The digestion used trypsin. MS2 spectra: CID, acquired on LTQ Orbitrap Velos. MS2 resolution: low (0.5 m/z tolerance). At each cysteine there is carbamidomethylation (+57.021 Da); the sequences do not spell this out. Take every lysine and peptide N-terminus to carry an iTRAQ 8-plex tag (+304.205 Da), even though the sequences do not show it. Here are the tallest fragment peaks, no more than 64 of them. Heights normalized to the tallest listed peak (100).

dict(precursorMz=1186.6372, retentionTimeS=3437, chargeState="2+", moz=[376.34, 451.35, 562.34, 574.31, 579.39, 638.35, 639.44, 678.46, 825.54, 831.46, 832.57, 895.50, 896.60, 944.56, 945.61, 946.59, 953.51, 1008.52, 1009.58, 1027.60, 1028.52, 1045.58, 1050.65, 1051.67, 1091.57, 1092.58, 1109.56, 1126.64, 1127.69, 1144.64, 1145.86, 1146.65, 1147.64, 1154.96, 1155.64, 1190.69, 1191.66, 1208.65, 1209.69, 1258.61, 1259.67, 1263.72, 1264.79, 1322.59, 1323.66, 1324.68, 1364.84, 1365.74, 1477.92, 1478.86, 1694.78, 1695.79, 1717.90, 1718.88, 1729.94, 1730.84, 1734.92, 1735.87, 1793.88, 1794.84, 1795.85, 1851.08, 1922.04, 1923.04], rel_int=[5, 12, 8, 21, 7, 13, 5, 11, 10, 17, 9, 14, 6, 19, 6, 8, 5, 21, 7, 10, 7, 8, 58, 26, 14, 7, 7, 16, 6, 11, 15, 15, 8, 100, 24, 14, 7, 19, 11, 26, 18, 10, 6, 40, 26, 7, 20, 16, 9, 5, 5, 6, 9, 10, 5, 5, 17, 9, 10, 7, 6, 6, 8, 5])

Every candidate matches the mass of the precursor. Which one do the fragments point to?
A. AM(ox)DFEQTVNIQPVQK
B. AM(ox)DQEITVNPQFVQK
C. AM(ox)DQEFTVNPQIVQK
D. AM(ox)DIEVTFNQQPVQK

B. Matching the b and y ions to the spectrum gives 9 for A, 20 for B, 11 for C and 10 for D.

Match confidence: 0.99
Fragment annotation: 451.35 y1; 579.39 y2; 678.46 y3; 825.54 y4; 953.51 y5; 1050.65 y6; 1263.72 y8; 1364.84 y9; 1477.92 y10; 1734.92 y12; 376.34 b1; 638.35 b3; 895.50 b5; 1008.52 b6; 1109.56 b7; 1208.65 b8; 1322.59 b9; 1694.78 b12; 1793.88 b13; 1922.04 b14; 562.34 y2-NH3; 1146.65 y7-H2O; 1717.90 y12-NH3; 1091.57 b7-H2O; 1190.69 b8-H2O; 639.44 b3+i; 896.60 b5+i; 1009.58 b6+i; 1051.67 y6+i; 1209.69 b8+i; 1264.79 y8+i; 1323.66 b9+i; 1365.74 y9+i; 1478.86 y10+i; 1695.79 b12+i; 1718.88 y12-NH3+i; 1735.87 y12+i; 1794.84 b13+i; 1923.04 b14+i